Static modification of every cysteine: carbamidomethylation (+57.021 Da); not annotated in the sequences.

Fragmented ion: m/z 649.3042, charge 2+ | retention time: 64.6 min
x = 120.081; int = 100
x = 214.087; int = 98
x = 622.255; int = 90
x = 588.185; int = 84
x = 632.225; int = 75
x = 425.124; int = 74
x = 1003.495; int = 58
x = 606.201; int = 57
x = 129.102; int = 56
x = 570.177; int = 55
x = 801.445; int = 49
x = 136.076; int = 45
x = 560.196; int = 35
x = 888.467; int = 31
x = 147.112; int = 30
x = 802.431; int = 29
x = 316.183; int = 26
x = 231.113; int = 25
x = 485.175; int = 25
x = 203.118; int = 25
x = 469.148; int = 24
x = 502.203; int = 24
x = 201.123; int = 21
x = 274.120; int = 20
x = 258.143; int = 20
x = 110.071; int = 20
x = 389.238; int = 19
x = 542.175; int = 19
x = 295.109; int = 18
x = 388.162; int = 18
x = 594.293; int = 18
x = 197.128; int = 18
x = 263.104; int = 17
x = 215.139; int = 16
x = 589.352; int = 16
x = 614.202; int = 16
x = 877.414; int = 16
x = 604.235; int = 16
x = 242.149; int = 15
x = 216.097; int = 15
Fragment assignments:
147.112 y_1
389.238 y_3
589.352 y_5
801.445 y_7
888.467 y_8
1003.495 y_9
295.109 b_2
129.102 y_1-H2O
258.143 y_2-H2O
231.113 b_2-CH4SO
120.081 Imm-F
Plausible peptides:
1. FM[Oxidation]DSPDSLIEK [0.99]
Chemical formula: C56H88N12O21S
Precursor mass error: +2.4 ppm
Source protein: Epidermal retinol dehydrogenase 2 (sdr16c5b, Q7SZ49)
Taxon: Danio rerio
Residues whose order the peaks leave open: F1-M2, P5-D6, S7-L8, I9-E10

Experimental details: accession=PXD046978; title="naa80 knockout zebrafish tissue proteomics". The sample is from Danio rerio. Sample details: material: gut; genotype: wild type. Protein cleavage by trypsin. Peptides were fragmented with HCD and the spectra were recorded on Orbitrap Exploris 480.